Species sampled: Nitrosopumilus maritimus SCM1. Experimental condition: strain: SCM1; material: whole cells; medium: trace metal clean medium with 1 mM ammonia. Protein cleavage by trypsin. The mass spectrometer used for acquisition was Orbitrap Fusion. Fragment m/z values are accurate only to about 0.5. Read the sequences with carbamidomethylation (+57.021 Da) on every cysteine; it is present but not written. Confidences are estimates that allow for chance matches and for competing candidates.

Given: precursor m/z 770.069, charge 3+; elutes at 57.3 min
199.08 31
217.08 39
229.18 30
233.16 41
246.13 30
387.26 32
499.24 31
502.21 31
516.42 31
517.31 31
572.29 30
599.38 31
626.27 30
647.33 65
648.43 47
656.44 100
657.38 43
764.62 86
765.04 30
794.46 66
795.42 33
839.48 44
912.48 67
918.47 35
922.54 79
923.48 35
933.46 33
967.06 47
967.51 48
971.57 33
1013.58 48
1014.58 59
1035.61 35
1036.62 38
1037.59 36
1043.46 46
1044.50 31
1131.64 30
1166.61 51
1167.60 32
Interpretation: VALQDVTGQMVMLQFMQAGLK (0.90)
Mods: none
Calculated monoisotopic mass: 2307.1789 Da
Species: Nitrosopumilus maritimus
Neutral mass: 2307.185 Da
Annotated peaks: 516.42 y5, 572.29 b11²⁺, 626.27 b6, 647.33 y6, 794.46 y7, 795.42 y7 13C, 912.48 b9, 922.54 y8, 923.48 y8 13C, 1035.61 y9, 1043.46 b10, 1044.50 b10 13C, 1166.61 y10, 1167.60 y10 13C